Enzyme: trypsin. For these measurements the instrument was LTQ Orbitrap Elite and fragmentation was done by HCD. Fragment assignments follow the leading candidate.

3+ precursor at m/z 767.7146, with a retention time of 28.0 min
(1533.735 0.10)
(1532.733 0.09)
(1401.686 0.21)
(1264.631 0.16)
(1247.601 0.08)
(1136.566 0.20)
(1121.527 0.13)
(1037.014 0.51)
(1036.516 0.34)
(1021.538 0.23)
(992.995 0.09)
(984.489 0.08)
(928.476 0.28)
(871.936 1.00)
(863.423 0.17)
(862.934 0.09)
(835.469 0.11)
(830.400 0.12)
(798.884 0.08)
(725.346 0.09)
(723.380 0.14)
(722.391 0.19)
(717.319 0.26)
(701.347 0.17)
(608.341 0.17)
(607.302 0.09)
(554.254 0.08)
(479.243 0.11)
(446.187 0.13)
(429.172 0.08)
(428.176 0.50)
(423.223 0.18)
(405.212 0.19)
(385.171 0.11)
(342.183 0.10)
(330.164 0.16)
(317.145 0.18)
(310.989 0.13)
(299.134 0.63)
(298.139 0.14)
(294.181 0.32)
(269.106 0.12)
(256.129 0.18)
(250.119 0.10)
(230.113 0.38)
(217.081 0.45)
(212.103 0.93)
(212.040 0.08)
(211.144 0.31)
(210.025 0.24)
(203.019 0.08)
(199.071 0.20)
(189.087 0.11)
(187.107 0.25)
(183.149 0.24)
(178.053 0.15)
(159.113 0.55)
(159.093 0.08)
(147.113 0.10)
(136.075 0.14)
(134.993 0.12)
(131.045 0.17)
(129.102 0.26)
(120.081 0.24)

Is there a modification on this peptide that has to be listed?
The answer is yes: carbamylation on the N-terminus.

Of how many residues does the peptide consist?
Residue count: 19.

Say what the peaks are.
Imm-F 120.081, y1-H2O+ 129.102, b1+ 131.045, y1+ 147.113, Imm-W 159.093, int VS-CO 159.113, int LP-CO 183.149, int VS 187.107, int SE-CO 189.087, int SE-H2O 199.071, int LP 211.144, b2-H2O+ 212.103, int SE 217.081, b2+ 230.113, int MH 269.106, y2+ 294.181, b3-H2O+ 299.134, b3+ 317.145, int SEL 330.164, int PIM 342.183, y3-H2O+ 405.212, y3+ 423.223, b4-H2O+ 428.176, b4+ 446.187, int PIMH 479.243, int PIMHQ 607.302, y5+ 608.341, y11++ 701.347, y7+ 835.469, y14-H2O++ 862.934, y14-NH3++ 863.423, y14++ 871.936, y15++ 928.476, y16-NH3++ 984.489, y16++ 992.995, y8+ 1021.538, y17++ 1036.516, y17++ isotope 1037.014, y9+ 1136.566, y10-NH3+ 1247.601, y10+ 1264.631, y11+ 1401.686, y12+ 1532.733, y12+ isotope 1533.735

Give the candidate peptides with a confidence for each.
1) (carb)-SVSELPIMHQDWLNGKEFK, probability 90%

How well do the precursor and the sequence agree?
The error is -1.7 ppm, given a calculated m/z of 767.7159.

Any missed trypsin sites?
1, after K16.

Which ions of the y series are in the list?
y1, y2, y3, y5, y7, y8, y9, y10, y11, y12, y14, y15, y16 and y17.